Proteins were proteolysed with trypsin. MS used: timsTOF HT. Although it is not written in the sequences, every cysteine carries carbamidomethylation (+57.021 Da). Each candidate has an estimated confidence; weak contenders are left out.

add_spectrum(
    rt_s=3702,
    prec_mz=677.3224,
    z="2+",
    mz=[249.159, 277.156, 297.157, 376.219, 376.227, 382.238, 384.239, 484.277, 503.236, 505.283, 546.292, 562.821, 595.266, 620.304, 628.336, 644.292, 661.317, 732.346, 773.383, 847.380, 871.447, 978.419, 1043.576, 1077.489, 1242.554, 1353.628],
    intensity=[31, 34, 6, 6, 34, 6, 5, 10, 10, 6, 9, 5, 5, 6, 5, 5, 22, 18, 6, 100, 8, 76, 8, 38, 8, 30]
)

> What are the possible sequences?
LYVMDADELER
How sure: confident

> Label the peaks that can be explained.
249.159 is a2, 277.156 is b2, 376.227 is b3, 546.292 is y4, 644.292 is y5-NH3, 661.317 is y5, 732.346 is y6, 847.380 is y7, 978.419 is y8, 1077.489 is y9